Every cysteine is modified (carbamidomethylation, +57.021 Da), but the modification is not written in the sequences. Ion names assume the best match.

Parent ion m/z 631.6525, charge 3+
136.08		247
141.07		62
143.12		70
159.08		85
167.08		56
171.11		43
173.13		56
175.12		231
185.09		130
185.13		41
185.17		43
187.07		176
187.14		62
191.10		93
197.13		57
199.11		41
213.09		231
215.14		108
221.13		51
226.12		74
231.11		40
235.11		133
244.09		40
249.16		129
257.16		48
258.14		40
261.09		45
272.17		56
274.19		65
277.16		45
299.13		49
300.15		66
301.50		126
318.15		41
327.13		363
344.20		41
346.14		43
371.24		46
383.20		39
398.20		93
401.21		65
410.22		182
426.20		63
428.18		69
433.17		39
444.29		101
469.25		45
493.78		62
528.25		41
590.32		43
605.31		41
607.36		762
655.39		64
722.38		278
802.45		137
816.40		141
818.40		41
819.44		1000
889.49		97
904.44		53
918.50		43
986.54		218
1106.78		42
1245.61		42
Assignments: y1 +R = 175.12, y2 +V = 274.19, y4 +GI = 444.29, y5 +Y = 607.36, y6 +D = 722.38, y7 +P = 819.44, y7^2+ = 410.22, y8 +V = 918.50, b2 +GE = 187.07, b3 +L = 300.15, b4 +T = 401.21, y2-NH3 = 257.16, y5-NH3 = 590.32, b4-H2O = 383.20, a2 = 159.08, internal-GI-CO = 143.12, internal-GI = 171.11, internal-PD-CO = 185.09, internal-LT-CO = 187.14, internal-VP = 197.13, internal-TP = 199.11, internal-PD = 213.09, internal-LT = 215.14, internal-PDN = 327.13, internal-PDNV = 426.20, internal-TPDN = 428.18, internal-PDYG = 433.17, imm(Y) = 136.08
Proposed sequence: GELTFTPDNVPDYGIVR, confident
Molecular formula: C85H129N21O28 | Backbone bonds with an ion: 10 of 16 | From protein: Glutamate--tRNA ligase (gltX, A0ABY6IC94) | Species: Streptomyces peucetius | Observed mass: 1891.936 Da
Apparently also in the isolation window: IYPSFGNLVPR (2+), giving y2 = 272.17, b2 = 277.16, y3 = 371.24, y6 = 655.39, y7 = 802.45, y8 = 889.49, y9 = 986.54

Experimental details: Species sampled: Streptomyces peucetius subsp. caesius. Enzymatic digestion was performed using trypsin. Which instrument and fragmentation? Q Exactive HF and HCD.